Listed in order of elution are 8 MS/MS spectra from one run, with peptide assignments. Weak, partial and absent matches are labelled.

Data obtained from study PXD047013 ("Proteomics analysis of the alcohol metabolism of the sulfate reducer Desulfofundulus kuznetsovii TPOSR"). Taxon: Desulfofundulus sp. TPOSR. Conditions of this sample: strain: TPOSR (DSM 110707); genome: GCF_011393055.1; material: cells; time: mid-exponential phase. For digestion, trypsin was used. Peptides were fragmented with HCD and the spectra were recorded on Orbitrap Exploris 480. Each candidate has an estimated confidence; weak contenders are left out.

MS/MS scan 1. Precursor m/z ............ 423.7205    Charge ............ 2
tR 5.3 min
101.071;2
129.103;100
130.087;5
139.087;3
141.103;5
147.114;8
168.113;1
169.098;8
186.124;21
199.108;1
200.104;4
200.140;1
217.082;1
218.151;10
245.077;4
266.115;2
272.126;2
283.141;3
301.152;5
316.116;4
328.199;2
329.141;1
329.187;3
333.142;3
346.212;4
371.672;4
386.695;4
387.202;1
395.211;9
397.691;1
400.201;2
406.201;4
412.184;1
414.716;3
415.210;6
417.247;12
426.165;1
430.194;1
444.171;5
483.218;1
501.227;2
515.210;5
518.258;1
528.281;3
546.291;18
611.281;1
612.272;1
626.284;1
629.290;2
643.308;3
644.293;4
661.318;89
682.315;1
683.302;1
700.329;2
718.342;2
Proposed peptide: GKDEAQAK
Probability correct: 0.99
PTMs: none; Explained intensity: 90%; Protein: 3-methyl-2-oxobutanoate hydroxymethyltransferase (panB, A0A1M6DZG1); Measured neutral mass: 845.426 Da
Ion assignments:
101.071;2 (imm(Q))
129.103;100 (y1-H2O)
130.087;5 (y1-NH3)
139.087;3 (unknown)
141.103;5 (unknown)
147.114;8 (y1)
168.113;1 (b2-H2O)
169.098;8 (b2-NH3)
186.124;21 (b2)
199.108;1 (unknown)
200.104;4 (int AQ)
200.140;1 (y2-H2O)
217.082;1 (int DE-CO)
218.151;10 (y2)
245.077;4 (int DE)
266.115;2 (unknown)
272.126;2 (unknown)
283.141;3 (b3-H2O)
301.152;5 (b3)
316.116;4 (int DEA)
328.199;2 (y3-H2O)
329.141;1 (unknown)
329.187;3 (y3-NH3)
333.142;3 (unknown)
346.212;4 (y3)
371.672;4 (unknown)
386.695;4 (y7-NH3++)
387.202;1 (unknown)
395.211;9 (y7++)
397.691;1 (unknown)
400.201;2 (unknown)
406.201;4 (unknown)
412.184;1 (b4-H2O)
414.716;3 (precursor-H2O++)
415.210;6 (precursor-NH3++)
417.247;12 (y4)
426.165;1 (unknown)
430.194;1 (b4)
444.171;5 (int DEAQ)
483.218;1 (b5-H2O)
501.227;2 (b5)
515.210;5 (unknown)
518.258;1 (unknown)
528.281;3 (y5-H2O)
546.291;18 (y5)
611.281;1 (b6-H2O)
612.272;1 (unknown)
626.284;1 (unknown)
629.290;2 (b6)
643.308;3 (y6-H2O)
644.293;4 (y6-NH3)
661.318;89 (y6)
682.315;1 (b7-H2O)
683.302;1 (b7-NH3)
700.329;2 (b7)
718.342;2 (unknown)

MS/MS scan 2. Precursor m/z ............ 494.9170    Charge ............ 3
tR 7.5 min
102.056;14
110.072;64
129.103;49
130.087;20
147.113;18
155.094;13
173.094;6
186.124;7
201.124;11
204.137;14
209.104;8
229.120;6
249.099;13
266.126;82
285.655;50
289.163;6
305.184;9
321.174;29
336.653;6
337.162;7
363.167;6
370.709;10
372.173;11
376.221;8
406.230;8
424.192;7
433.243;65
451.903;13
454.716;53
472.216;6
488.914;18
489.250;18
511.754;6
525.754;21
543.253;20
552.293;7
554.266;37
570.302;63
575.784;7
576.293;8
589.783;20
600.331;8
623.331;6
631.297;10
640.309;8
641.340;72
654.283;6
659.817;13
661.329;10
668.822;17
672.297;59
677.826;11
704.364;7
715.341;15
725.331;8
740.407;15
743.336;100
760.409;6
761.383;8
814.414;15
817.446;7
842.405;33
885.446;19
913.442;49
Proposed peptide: EREGAEAVAHGATGK
Probability correct: 0.99
PTMs: none; Explained intensity: 86%; Protein: Argininosuccinate synthase (argG, A0A1M6J1U4); Measured neutral mass: 1481.729 Da
Ion assignments:
102.056;14 (a1)
110.072;64 (imm(H))
129.103;49 (y1-H2O)
130.087;20 (y1-NH3)
147.113;18 (y1)
155.094;13 (unknown)
173.094;6 (int AT)
186.124;7 (y2-H2O)
201.124;11 (unknown)
204.137;14 (y2)
209.104;8 (int AH)
229.120;6 (unknown)
249.099;13 (unknown)
266.126;82 (int AHG)
285.655;50 (y6++)
289.163;6 (unknown)
305.184;9 (y3)
321.174;29 (y7++)
336.653;6 (b6++)
337.162;7 (int AHGA)
363.167;6 (b7-H2O++)
370.709;10 (y8++)
372.173;11 (b7++)
376.221;8 (y4)
406.230;8 (y9++)
424.192;7 (unknown)
433.243;65 (y5)
451.903;13 (y14+++)
454.716;53 (unknown)
472.216;6 (b4)
488.914;18 (precursor-H2O+++)
489.250;18 (precursor-H2O+++ 13C)
511.754;6 (unknown)
525.754;21 (b10++)
543.253;20 (b5)
552.293;7 (y6-H2O)
554.266;37 (b11++)
570.302;63 (y6)
575.784;7 (unknown)
576.293;8 (unknown)
589.783;20 (b12++)
600.331;8 (unknown)
623.331;6 (y7-H2O)
631.297;10 (b13-H2O++)
640.309;8 (b13++)
641.340;72 (y7)
654.283;6 (b6-H2O)
659.817;13 (b14-H2O++)
661.329;10 (unknown)
668.822;17 (b14++)
672.297;59 (b6)
677.826;11 (unknown)
704.364;7 (unknown)
715.341;15 (a7)
725.331;8 (b7-H2O)
740.407;15 (y8)
743.336;100 (b7)
760.409;6 (unknown)
761.383;8 (unknown)
814.414;15 (a8)
817.446;7 (unknown)
842.405;33 (b8)
885.446;19 (a9)
913.442;49 (b9)

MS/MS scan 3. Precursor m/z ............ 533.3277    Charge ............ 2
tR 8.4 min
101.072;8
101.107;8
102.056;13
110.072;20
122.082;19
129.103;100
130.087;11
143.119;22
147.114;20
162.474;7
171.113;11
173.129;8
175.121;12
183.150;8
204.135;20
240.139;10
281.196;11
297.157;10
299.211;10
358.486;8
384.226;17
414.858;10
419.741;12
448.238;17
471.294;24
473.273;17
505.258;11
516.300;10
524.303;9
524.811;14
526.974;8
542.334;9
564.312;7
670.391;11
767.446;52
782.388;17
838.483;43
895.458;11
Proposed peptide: KVAPQAPAVGK
Probability correct: 0.99
PTMs: none; Explained intensity: 65%; Protein: Potassium/proton antiporter regulatory subunit, CPA2 family (TC 2.A.37.5.2) (SAMN02745219_00399, A0A1M6BIJ7); Measured neutral mass: 1064.641 Da
Ion assignments:
101.072;8 (imm(Q))
101.107;8 (a1)
102.056;13 (unknown)
110.072;20 (unknown)
122.082;19 (unknown)
129.103;100 (y1-H2O)
130.087;11 (y1-NH3)
143.119;22 (int VA-CO)
147.114;20 (y1)
162.474;7 (unknown)
171.113;11 (int VA)
173.129;8 (unknown)
175.121;12 (unknown)
183.150;8 (unknown)
204.135;20 (y2)
240.139;10 (unknown)
281.196;11 (b3-H2O)
297.157;10 (int APQ)
299.211;10 (b3)
358.486;8 (unknown)
384.226;17 (y8++)
414.858;10 (unknown)
419.741;12 (y9++)
448.238;17 (unknown)
471.294;24 (y5)
473.273;17 (unknown)
505.258;11 (unknown)
516.300;10 (unknown)
524.303;9 (unknown)
524.811;14 (precursor-NH3++)
526.974;8 (unknown)
542.334;9 (y6)
564.312;7 (unknown)
670.391;11 (y7)
767.446;52 (y8)
782.388;17 (unknown)
838.483;43 (y9)
895.458;11 (unknown)

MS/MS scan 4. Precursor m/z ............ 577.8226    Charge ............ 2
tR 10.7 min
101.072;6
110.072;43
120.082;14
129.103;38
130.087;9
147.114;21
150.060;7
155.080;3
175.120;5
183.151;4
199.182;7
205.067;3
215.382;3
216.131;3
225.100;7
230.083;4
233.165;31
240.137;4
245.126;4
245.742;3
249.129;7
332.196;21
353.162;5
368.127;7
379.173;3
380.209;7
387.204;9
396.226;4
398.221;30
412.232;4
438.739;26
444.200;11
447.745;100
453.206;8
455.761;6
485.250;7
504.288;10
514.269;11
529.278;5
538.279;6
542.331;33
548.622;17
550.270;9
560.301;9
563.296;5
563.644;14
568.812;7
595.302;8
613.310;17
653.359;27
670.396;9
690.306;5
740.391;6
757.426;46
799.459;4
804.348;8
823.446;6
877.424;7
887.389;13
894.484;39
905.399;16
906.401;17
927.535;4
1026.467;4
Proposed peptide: FIHSQPIGQK
Probability correct: 0.99
PTMs: none; Explained intensity: 69%; Protein: DUF499 domain-containing protein (GFC01_12375, A0A6N7ISI3); Measured neutral mass: 1153.631 Da
Ion assignments:
101.072;6 (imm(Q))
110.072;43 (imm(H))
120.082;14 (imm(F))
129.103;38 (y1-H2O)
130.087;9 (y1-NH3)
147.114;21 (y1)
150.060;7 (unknown)
155.080;3 (unknown)
175.120;5 (unknown)
183.151;4 (unknown)
199.182;7 (unknown)
205.067;3 (unknown)
215.382;3 (unknown)
216.131;3 (unknown)
225.100;7 (int HS)
230.083;4 (unknown)
233.165;31 (a2)
240.137;4 (unknown)
245.126;4 (unknown)
245.742;3 (unknown)
249.129;7 (unknown)
332.196;21 (y3)
353.162;5 (unknown)
368.127;7 (unknown)
379.173;3 (unknown)
380.209;7 (b3-H2O)
387.204;9 (unknown)
396.226;4 (int QPIG)
398.221;30 (b3)
412.232;4 (b7++)
438.739;26 (y8-H2O++)
444.200;11 (unknown)
447.745;100 (y8++)
453.206;8 (unknown)
455.761;6 (unknown)
485.250;7 (b4)
504.288;10 (y9++)
514.269;11 (unknown)
529.278;5 (unknown)
538.279;6 (unknown)
542.331;33 (y5)
548.622;17 (unknown)
550.270;9 (unknown)
560.301;9 (unknown)
563.296;5 (unknown)
563.644;14 (unknown)
568.812;7 (precursor-H2O++)
595.302;8 (b5-H2O)
613.310;17 (b5)
653.359;27 (y6-NH3)
670.396;9 (y6)
690.306;5 (unknown)
740.391;6 (y7-NH3)
757.426;46 (y7)
799.459;4 (unknown)
804.348;8 (unknown)
823.446;6 (b7)
877.424;7 (unknown)
887.389;13 (unknown)
894.484;39 (y8)
905.399;16 (unknown)
906.401;17 (unknown)
927.535;4 (unknown)
1026.467;4 (unknown)

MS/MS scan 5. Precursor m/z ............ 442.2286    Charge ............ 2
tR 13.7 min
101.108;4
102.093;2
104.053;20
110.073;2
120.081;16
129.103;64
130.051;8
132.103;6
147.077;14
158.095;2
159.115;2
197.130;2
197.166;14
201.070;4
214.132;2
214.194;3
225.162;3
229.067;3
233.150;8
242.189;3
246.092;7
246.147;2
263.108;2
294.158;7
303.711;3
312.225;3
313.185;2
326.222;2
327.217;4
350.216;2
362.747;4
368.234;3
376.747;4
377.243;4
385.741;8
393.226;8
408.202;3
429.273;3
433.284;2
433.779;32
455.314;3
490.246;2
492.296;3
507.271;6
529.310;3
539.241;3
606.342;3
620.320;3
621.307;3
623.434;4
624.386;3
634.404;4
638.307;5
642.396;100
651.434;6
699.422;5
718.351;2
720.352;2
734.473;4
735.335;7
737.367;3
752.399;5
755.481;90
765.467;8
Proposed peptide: MNVGHVVQ
Probability correct: 0.60
Alternatives: other, probability 0.40
Measured neutral mass: 882.443 Da
Ion assignments:
101.108;4 (unknown)
102.093;2 (unknown)
104.053;20 (imm(M))
110.073;2 (imm(H))
120.081;16 (unknown)
129.103;64 (unknown)
130.051;8 (y1-NH3)
132.103;6 (unknown)
147.077;14 (y1)
158.095;2 (unknown)
159.115;2 (unknown)
197.130;2 (unknown)
197.166;14 (unknown)
201.070;4 (unknown)
214.132;2 (unknown)
214.194;3 (unknown)
225.162;3 (unknown)
229.067;3 (b2-NH3)
233.150;8 (unknown)
242.189;3 (unknown)
246.092;7 (b2)
246.147;2 (y2)
263.108;2 (unknown)
294.158;7 (unknown)
303.711;3 (unknown)
312.225;3 (unknown)
313.185;2 (unknown)
326.222;2 (unknown)
327.217;4 (unknown)
350.216;2 (unknown)
362.747;4 (unknown)
368.234;3 (unknown)
376.747;4 (unknown)
377.243;4 (unknown)
385.741;8 (unknown)
393.226;8 (unknown)
408.202;3 (unknown)
429.273;3 (unknown)
433.284;2 (unknown)
433.779;32 (unknown)
455.314;3 (unknown)
490.246;2 (unknown)
492.296;3 (unknown)
507.271;6 (unknown)
529.310;3 (unknown)
539.241;3 (b5)
606.342;3 (unknown)
620.320;3 (unknown)
621.307;3 (unknown)
623.434;4 (unknown)
624.386;3 (unknown)
634.404;4 (unknown)
638.307;5 (b6)
642.396;100 (unknown)
651.434;6 (unknown)
699.422;5 (unknown)
718.351;2 (unknown)
720.352;2 (b7-NH3)
734.473;4 (unknown)
735.335;7 (unknown)
737.367;3 (b7)
752.399;5 (y7)
755.481;90 (unknown)
765.467;8 (unknown)

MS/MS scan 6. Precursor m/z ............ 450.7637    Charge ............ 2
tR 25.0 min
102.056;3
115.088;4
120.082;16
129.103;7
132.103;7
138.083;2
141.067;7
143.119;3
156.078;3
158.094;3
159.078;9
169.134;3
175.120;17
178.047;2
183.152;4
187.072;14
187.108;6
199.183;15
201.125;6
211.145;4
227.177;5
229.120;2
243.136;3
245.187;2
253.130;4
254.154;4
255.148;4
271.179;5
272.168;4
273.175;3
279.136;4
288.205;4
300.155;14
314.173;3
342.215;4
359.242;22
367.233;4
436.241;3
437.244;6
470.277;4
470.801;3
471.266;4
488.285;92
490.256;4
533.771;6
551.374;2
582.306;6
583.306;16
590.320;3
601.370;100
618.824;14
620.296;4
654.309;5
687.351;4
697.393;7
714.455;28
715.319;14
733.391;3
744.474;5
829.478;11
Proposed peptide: ADIIEAIR
Probability correct: 0.99
PTMs: none; Explained intensity: 64%; Measured neutral mass: 899.513 Da
Ion assignments:
102.056;3 (imm(E))
115.088;4 (unknown)
120.082;16 (unknown)
129.103;7 (unknown)
132.103;7 (unknown)
138.083;2 (unknown)
141.067;7 (unknown)
143.119;3 (unknown)
156.078;3 (unknown)
158.094;3 (y1-NH3)
159.078;9 (a2)
169.134;3 (unknown)
175.120;17 (y1)
178.047;2 (unknown)
183.152;4 (unknown)
187.072;14 (b2)
187.108;6 (unknown)
199.183;15 (int II-CO)
201.125;6 (int DI-CO)
211.145;4 (unknown)
227.177;5 (int II)
229.120;2 (int DI)
243.136;3 (int IE)
245.187;2 (unknown)
253.130;4 (unknown)
254.154;4 (unknown)
255.148;4 (unknown)
271.179;5 (y2-NH3)
272.168;4 (unknown)
273.175;3 (unknown)
279.136;4 (unknown)
288.205;4 (y2)
300.155;14 (b3)
314.173;3 (int IEA)
342.215;4 (y3-NH3)
359.242;22 (y3)
367.233;4 (unknown)
436.241;3 (unknown)
437.244;6 (unknown)
470.277;4 (y4-H2O)
470.801;3 (unknown)
471.266;4 (unknown)
488.285;92 (y4)
490.256;4 (unknown)
533.771;6 (unknown)
551.374;2 (unknown)
582.306;6 (unknown)
583.306;16 (unknown)
590.320;3 (unknown)
601.370;100 (y5)
618.824;14 (unknown)
620.296;4 (unknown)
654.309;5 (unknown)
687.351;4 (unknown)
697.393;7 (unknown)
714.455;28 (y6)
715.319;14 (unknown)
733.391;3 (unknown)
744.474;5 (unknown)
829.478;11 (y7)

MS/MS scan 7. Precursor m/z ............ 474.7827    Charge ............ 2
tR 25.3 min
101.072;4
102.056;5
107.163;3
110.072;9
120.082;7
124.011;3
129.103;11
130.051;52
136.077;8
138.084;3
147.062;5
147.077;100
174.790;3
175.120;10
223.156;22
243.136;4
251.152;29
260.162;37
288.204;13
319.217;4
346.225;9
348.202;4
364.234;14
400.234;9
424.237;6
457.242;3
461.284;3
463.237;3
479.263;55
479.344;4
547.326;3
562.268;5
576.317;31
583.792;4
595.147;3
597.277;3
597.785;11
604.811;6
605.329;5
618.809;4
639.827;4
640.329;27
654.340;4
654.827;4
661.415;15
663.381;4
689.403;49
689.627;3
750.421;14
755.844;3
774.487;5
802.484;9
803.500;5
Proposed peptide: HIIDPIIQ
Probability correct: 0.99
PTMs: none; Explained intensity: 64%; Protein: Large subunit ribosomal protein L7A (SAMN02745219_03276, A0A1M6LZF7); Measured neutral mass: 947.551 Da
Ion assignments:
101.072;4 (imm(Q))
102.056;5 (unknown)
107.163;3 (unknown)
110.072;9 (imm(H))
120.082;7 (unknown)
124.011;3 (unknown)
129.103;11 (unknown)
130.051;52 (y1-NH3)
136.077;8 (unknown)
138.084;3 (unknown)
147.062;5 (unknown)
147.077;100 (y1)
174.790;3 (unknown)
175.120;10 (unknown)
223.156;22 (a2)
243.136;4 (y2-NH3)
251.152;29 (b2)
260.162;37 (y2)
288.204;13 (unknown)
319.217;4 (unknown)
346.225;9 (b3-H2O)
348.202;4 (unknown)
364.234;14 (b3)
400.234;9 (unknown)
424.237;6 (unknown)
457.242;3 (unknown)
461.284;3 (unknown)
463.237;3 (unknown)
479.263;55 (b4)
479.344;4 (unknown)
547.326;3 (unknown)
562.268;5 (unknown)
576.317;31 (b5)
583.792;4 (unknown)
595.147;3 (unknown)
597.277;3 (unknown)
597.785;11 (unknown)
604.811;6 (unknown)
605.329;5 (unknown)
618.809;4 (unknown)
639.827;4 (unknown)
640.329;27 (unknown)
654.340;4 (unknown)
654.827;4 (unknown)
661.415;15 (unknown)
663.381;4 (unknown)
689.403;49 (b6)
689.627;3 (unknown)
750.421;14 (unknown)
755.844;3 (unknown)
774.487;5 (a7)
802.484;9 (b7)
803.500;5 (unknown)

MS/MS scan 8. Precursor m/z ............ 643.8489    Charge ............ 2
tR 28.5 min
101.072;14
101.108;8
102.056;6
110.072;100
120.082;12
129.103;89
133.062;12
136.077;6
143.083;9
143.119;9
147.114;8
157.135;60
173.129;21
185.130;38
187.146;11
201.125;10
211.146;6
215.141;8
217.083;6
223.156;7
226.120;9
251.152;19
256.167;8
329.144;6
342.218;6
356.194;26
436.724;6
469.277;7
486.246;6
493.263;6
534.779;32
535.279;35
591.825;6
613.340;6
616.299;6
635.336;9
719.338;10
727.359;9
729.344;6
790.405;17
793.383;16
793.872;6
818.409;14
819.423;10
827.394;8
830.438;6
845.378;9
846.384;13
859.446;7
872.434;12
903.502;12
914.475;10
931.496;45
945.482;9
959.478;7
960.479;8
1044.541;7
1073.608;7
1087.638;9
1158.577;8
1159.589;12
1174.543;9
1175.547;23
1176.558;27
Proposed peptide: KNVDFDVIHLS
Probability correct: 0.90
PTMs: none; Explained intensity: 39%; Measured neutral mass: 1285.683 Da
Ion assignments:
101.072;14 (unknown)
101.108;8 (a1)
102.056;6 (unknown)
110.072;100 (imm(H))
120.082;12 (imm(F))
129.103;89 (unknown)
133.062;12 (unknown)
136.077;6 (unknown)
143.083;9 (unknown)
143.119;9 (unknown)
147.114;8 (unknown)
157.135;60 (unknown)
173.129;21 (unknown)
185.130;38 (unknown)
187.146;11 (unknown)
201.125;10 (y2-H2O)
211.146;6 (unknown)
215.141;8 (unknown)
217.083;6 (unknown)
223.156;7 (unknown)
226.120;9 (b2-NH3)
251.152;19 (unknown)
256.167;8 (unknown)
329.144;6 (unknown)
342.218;6 (b3)
356.194;26 (y3)
436.724;6 (unknown)
469.277;7 (y4)
486.246;6 (unknown)
493.263;6 (unknown)
534.779;32 (b9++)
535.279;35 (b9++ 13C)
591.825;6 (unknown)
613.340;6 (unknown)
616.299;6 (unknown)
635.336;9 (precursor-NH3++)
719.338;10 (b6)
727.359;9 (unknown)
729.344;6 (unknown)
790.405;17 (unknown)
793.383;16 (unknown)
793.872;6 (unknown)
818.409;14 (b7)
819.423;10 (unknown)
827.394;8 (unknown)
830.438;6 (y7)
845.378;9 (unknown)
846.384;13 (unknown)
859.446;7 (unknown)
872.434;12 (unknown)
903.502;12 (a8)
914.475;10 (b8-NH3)
931.496;45 (b8)
945.482;9 (y8)
959.478;7 (unknown)
960.479;8 (unknown)
1044.541;7 (y9)
1073.608;7 (unknown)
1087.638;9 (unknown)
1158.577;8 (y10)
1159.589;12 (unknown)
1174.543;9 (unknown)
1175.547;23 (unknown)
1176.558;27 (unknown)